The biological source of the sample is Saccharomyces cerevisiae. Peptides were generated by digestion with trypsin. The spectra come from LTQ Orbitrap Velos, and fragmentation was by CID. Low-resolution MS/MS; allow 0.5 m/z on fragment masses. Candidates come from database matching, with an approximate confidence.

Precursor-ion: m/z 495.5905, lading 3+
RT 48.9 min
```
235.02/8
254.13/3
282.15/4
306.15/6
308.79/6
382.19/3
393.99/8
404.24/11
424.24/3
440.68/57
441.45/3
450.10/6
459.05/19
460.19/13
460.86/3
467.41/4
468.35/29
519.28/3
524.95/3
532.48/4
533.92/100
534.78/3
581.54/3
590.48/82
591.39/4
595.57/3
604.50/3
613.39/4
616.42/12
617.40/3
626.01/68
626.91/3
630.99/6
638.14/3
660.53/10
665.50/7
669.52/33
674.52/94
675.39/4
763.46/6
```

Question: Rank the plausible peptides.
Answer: M(ox)SAIFRFPDGSIK
Chance of being right: 0.99

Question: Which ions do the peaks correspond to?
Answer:
235.02  b2
306.15  b3
308.79  y6^2+
382.19  y7^2+
404.24  y4
519.28  y5
533.92  y9^2+
590.48  y10^2+
613.39  b11^2+
616.42  y6
617.40  y6 iso1
626.01  y11^2+
660.53  y12-H2O^2+
669.52  y12^2+
763.46  y7

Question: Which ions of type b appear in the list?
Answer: b2, b3 and b11.

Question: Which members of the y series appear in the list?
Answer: y4, y5, y6, y7, y9, y10, y11 and y12.